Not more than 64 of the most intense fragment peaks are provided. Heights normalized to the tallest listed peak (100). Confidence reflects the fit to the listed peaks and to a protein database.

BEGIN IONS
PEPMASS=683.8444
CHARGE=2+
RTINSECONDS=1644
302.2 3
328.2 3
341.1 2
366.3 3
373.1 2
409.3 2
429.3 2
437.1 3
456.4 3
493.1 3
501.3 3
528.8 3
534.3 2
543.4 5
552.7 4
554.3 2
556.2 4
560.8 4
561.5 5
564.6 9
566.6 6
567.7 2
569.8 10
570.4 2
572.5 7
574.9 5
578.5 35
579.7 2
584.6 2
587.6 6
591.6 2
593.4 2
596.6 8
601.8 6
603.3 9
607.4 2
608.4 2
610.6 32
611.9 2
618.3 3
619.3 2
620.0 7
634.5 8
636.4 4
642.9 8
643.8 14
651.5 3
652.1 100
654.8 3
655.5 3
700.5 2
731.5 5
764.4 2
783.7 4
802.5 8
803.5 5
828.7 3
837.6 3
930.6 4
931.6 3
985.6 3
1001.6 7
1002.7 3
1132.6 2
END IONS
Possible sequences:
1) SM(ox)MAKAKKNNVE (confidence 70%)
2) SMM(ox)AKAKKNNVE (confidence 30%)
The peaks do not settle the modification site.
Taxon: Schizosaccharomyces pombe; Precursor neutral mass: 1365.674 Da
Explained peaks (top candidate):
mz,ion
437.1,b(4)
501.3,y(9)++
603.3,y(5)
610.6,b(11)++
618.3,b(6)-H2O
636.4,b(6)
731.5,y(6)
764.4,b(7)
802.5,y(7)
803.5,y(7) 13C
930.6,y(8)
931.6,y(8) 13C
1001.6,y(9)
1002.7,y(9) 13C
1132.6,y(10)

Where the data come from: The origin of the sample is Schizosaccharomyces pombe OY26. Recorded for this sample: strain: oy26; material: whole cell lysate; extract: in-gel digest with GluC. Digest: Glu-C. Which instrument and fragmentation? LTQ Orbitrap Elite and CID. Fragment m/z values are accurate only to about 0.5.